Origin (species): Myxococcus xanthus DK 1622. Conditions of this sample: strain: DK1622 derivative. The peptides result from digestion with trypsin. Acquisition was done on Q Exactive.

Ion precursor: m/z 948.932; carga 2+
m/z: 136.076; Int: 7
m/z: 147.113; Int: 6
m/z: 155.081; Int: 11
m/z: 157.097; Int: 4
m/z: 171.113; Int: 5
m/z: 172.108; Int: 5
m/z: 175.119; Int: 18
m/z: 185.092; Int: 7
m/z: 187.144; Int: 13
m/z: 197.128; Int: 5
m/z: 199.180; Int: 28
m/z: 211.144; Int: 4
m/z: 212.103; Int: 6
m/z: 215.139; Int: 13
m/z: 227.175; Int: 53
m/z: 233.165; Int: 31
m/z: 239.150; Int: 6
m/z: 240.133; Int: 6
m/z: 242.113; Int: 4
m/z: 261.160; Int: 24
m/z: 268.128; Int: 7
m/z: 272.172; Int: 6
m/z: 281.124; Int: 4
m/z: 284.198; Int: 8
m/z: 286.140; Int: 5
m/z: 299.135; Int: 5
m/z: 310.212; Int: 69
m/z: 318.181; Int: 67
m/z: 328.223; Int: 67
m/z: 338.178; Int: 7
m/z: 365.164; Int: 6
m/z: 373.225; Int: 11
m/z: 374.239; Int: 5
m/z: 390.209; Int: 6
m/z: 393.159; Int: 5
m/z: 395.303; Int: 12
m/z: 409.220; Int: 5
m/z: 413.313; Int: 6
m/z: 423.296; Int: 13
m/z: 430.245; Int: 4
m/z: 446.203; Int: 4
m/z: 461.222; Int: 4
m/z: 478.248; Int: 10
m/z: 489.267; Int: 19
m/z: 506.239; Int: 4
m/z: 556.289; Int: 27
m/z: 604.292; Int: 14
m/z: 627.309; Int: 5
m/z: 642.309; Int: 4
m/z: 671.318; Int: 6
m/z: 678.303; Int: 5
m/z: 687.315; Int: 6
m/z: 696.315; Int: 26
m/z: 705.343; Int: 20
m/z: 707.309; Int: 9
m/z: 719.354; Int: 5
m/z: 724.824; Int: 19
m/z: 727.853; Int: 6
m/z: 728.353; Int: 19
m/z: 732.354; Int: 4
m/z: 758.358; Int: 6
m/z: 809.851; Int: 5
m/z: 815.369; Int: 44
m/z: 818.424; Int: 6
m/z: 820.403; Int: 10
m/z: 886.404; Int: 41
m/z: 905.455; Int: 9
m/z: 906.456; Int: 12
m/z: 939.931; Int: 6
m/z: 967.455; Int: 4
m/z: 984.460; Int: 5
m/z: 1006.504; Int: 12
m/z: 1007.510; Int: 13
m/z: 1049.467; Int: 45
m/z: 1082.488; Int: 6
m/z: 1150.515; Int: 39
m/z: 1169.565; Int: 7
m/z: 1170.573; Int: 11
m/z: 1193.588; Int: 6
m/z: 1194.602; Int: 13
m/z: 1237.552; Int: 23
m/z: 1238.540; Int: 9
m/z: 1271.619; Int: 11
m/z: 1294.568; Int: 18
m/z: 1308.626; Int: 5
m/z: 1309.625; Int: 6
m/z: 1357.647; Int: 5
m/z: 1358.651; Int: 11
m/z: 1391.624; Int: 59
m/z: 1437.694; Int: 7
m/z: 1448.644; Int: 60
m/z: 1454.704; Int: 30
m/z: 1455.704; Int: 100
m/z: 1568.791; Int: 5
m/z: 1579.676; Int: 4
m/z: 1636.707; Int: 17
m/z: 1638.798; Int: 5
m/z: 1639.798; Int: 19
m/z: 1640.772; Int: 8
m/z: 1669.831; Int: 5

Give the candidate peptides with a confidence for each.
FLGMGPGSTYAGSDFAYR, probability 99%

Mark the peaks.
318.181  b3
1448.644  y14
1391.624  y13
1049.467  y9
815.369  y7
886.404  y8
1150.515  y10
233.165  a2
556.289  y4
696.315  y13^2
261.160  b2
1237.552  y11
724.824  y14^2
1294.568  y12
175.119  y1
1636.707  y16
155.081  internal-GP
478.248  a5
338.178  y2
136.076  imm. Y
212.103  internal-GPG
687.315  y13-18^2
1082.488  b11
939.931  p-18^2
671.318  y5
409.220  y3
809.851  y16-18^2
299.135  internal-GPGS
171.113  internal-LG
506.239  b5
642.309  b7-18
242.113  internal-PGS
1579.676  y15
Likely interfering peptide: KQPSFNPIYIMADSGAR, charge 2, m/z 947.98; its peaks: y4 390.209, y7 707.309, y8 820.403, y13 1454.704, y15 1638.798